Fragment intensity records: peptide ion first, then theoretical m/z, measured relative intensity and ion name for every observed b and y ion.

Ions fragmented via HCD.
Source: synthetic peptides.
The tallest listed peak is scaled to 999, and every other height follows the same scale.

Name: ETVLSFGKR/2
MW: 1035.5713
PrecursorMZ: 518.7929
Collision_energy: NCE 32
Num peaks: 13
175.119 142 y1
231.098 151 b2
297.672 43 y5 2+
330.166 76 b3
354.214 105 y6 2+
360.235 118 y3
403.748 109 y7 2+
454.272 56 y8 2+
507.304 259 y4
594.336 999 y5
707.420 754 y6
806.488 327 y7
907.536 26 y8

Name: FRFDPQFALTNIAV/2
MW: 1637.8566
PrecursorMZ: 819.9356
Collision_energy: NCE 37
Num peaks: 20
118.086 50 y1
189.123 120 y2
302.207 14 y3
304.177 47 b2
451.245 14 b3
469.730 367 b7 2+
505.248 463 b8 2+
561.790 68 b9 2+
566.272 999 b4
612.314 95 b10 2+
663.325 27 b5
669.336 18 b11 2+
725.878 50 b12 2+
791.383 489 b6
938.452 315 b7
1009.489 577 b8
1122.573 189 b9
1223.621 60 b10
1337.664 272 b11
1450.748 9 b12

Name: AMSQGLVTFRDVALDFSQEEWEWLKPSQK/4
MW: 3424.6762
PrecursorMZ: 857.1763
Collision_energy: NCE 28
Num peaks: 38
147.113 121 y1
203.085 431 b2
275.171 36 y2
290.117 106 b3
294.179 28 y5 2+
362.203 71 y3
443.761 86 y7 2+
459.256 999 y4
475.197 52 b5
508.282 41 y8 2+
587.351 354 y5
601.322 102 y9 2+
603.800 30 b11 2+
665.843 69 y10 2+
700.435 149 y6
730.364 98 y11 2+
794.394 48 y12 2+
837.910 118 y13 2+
886.515 276 y7
911.444 149 y14 2+
913.785 173 y22 3+
946.808 128 y23 3+
968.957 103 y15 2+
983.988 38 b18 2+
984.503 104 y24 3+
1003.510 432 y25 3+
1015.557 262 y8
1025.500 123 y16 2+
1046.196 60 y26 3+
1048.510 43 b19 2+
1061.018 85 y17 2+
1075.207 426 y27 3+
1091.567 34 b10
1110.552 48 y18 2+
1201.636 197 y9
1319.651 39 y21 2+
1330.679 105 y10
1459.722 71 y11

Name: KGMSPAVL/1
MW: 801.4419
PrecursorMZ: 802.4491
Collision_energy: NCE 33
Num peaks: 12
132.102 30 y1
186.124 91 b2
231.170 219 y2
302.207 45 y3
317.164 158 b3
399.260 730 y4
404.196 883 b4
486.292 167 y5
501.249 89 b5
572.286 499 b6
671.354 999 b7
674.354 31 y7